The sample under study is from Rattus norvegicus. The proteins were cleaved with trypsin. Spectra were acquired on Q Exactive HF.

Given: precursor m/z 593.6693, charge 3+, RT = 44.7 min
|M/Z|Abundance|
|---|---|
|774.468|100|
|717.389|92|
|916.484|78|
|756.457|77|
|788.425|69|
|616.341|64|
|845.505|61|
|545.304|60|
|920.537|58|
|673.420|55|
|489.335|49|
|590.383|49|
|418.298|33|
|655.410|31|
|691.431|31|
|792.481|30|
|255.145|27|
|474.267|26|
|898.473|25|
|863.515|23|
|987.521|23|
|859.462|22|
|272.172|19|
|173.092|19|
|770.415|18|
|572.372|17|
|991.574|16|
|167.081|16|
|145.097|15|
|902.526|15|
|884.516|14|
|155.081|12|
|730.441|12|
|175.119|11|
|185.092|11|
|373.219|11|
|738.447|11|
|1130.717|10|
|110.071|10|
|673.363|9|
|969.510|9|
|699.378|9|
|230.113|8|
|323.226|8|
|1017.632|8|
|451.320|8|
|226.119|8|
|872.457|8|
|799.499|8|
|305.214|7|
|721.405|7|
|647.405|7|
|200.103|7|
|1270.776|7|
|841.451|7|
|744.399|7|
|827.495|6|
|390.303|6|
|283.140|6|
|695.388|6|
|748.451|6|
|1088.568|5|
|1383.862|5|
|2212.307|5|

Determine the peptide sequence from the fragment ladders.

The precursor at m/z 593.6693 with charge 3+ has a neutral mass of 1777.986 Da.

y ladder as read from the C-terminus, with water plus a proton (19.018) as the base:
y1 175.119: +156.101 = R
y2 272.172: +97.053 = P
y3 373.219: +101.047 = T
y4 474.267: +101.048 = T
y5 545.304: +71.037 = A
y6 616.341: +71.037 = A
y7 717.389: +101.048 = T
y8 788.425: +71.036 = A
y9 859.462: +71.037 = A
y10 916.484: +57.022 = G
y11 987.521: +71.037 = A
y12 1088.568: +101.047 = T
Gap from the last y ion to MH+: 690.43 = unidentified residues

b series, read from the N-terminus, beginning at a proton (1.007):
b1 418.298: +417.291 = L/I with the terminal +304.21
b2 489.335: +71.037 = A
b3 590.383: +101.048 = T
b4 691.431: +101.048 = T
b5 792.481: +101.050 = T
b6 863.515: +71.034 = A
b7 920.537: +57.022 = G
b8 991.574: +71.037 = A

The sequence assigned to this spectrum is [+304.2071]-IATTTAGAATAATTPR, and its computed mass is 1777.986 Da. These steps cannot tell L from I.

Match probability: 0.99
Labelled peaks: 175.119 [y1]; 272.172 [y2]; 373.219 [y3]; 474.267 [y4]; 545.304 [y5]; 616.341 [y6]; 717.389 [y7]; 788.425 [y8]; 859.462 [y9]; 916.484 [y10]; 987.521 [y11]; 1088.568 [y12]; 418.298 [b1]; 489.335 [b2]; 590.383 [b3]; 691.431 [b4]; 792.481 [b5]; 863.515 [b6]; 920.537 [b7]; 991.574 [b8]; 255.145 [y2-NH3]; 699.378 [y7-H2O]; 770.415 [y8-H2O]; 841.451 [y9-H2O]; 898.473 [y10-H2O]; 969.510 [y11-H2O]; 572.372 [b3-H2O]; 673.420 [b4-H2O]; 774.468 [b5-H2O]; 845.505 [b6-H2O]; 902.526 [b7-H2O]; 390.303 [a1]; 145.097 [internal-AT-CO]; 155.081 [internal-AT-H2O]; 173.092 [internal-AT]; 200.103 [internal-AGA]; 230.113 [internal-TAG]; 305.214 [tag ion]